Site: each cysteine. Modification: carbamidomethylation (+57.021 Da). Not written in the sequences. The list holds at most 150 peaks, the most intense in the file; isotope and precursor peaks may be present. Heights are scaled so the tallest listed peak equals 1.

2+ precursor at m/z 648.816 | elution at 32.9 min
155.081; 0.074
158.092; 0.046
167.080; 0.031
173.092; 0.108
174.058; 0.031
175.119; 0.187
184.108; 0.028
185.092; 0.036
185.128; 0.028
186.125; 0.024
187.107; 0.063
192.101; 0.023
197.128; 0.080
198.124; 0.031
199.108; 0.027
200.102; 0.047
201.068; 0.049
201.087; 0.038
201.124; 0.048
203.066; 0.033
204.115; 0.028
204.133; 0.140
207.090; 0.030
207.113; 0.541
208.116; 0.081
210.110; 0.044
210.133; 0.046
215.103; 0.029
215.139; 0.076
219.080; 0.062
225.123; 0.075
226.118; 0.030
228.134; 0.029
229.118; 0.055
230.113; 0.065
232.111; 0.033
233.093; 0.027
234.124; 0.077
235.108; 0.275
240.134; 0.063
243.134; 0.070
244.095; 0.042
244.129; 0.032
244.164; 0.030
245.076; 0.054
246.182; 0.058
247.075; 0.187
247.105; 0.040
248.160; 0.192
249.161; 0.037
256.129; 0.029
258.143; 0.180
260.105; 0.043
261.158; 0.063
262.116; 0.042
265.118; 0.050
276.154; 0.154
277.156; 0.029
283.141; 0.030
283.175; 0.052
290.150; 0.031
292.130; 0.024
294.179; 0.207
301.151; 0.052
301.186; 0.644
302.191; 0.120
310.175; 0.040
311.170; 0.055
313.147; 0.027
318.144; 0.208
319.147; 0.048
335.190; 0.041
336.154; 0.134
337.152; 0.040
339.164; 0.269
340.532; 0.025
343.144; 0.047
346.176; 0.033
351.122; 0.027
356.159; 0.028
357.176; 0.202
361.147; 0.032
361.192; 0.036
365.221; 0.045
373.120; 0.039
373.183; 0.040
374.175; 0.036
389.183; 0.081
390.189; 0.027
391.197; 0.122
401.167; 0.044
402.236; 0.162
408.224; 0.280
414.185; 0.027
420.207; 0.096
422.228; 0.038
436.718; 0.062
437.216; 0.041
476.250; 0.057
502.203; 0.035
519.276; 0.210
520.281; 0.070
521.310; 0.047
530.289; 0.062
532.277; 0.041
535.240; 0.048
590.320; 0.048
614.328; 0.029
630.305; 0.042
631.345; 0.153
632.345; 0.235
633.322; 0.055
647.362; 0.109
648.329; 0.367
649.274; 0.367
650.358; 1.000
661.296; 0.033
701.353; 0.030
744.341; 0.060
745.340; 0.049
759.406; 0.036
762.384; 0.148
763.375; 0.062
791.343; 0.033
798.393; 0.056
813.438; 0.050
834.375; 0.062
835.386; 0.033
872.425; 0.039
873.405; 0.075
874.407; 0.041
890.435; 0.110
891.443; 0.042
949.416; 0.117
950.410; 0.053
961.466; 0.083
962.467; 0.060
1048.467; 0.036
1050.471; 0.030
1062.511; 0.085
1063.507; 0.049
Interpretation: AYTAQMTQTPGK
How sure: 99%
Modifications: none; Calculated monoisotopic mass: 1295.6180 Da; Cleavages seen: 9 of 11; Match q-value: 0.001; Order not fixed by the main ion series: A1-Y2, G11-K12
Fragment annotation:
186.125 → y2-H2O
187.107 → y2-NH3
204.133 → y2
207.113 → a2
208.116 → a2+i
235.108 → b2
256.129 → internal-TPG
283.141 → internal-TAQ-H2O
283.175 → y3-H2O
301.151 → internal-TAQ
301.186 → y3
302.191 → y3+i
318.144 → b3-H2O
319.147 → b3-H2O+i
336.154 → b3
373.183 → y7-NH3(2+)
389.183 → b4-H2O
390.189 → b4-H2O+i
402.236 → y4
436.718 → y8-H2O(2+)
437.216 → y8-H2O(2+)+i
530.289 → y5
535.240 → b5
631.345 → y6
762.384 → y7
872.425 → y8-H2O
873.405 → y8-NH3
874.407 → y8-NH3+i
890.435 → y8
891.443 → y8+i
961.466 → y9
962.467 → y9+i
1062.511 → y10
1063.507 → y10+i

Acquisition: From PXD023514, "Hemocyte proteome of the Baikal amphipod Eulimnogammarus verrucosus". Recorded for this sample: organism: Eulimnogammarus verrucosus; material: hemocytes. Digestion protease: trypsin. Data acquired on Q Exactive.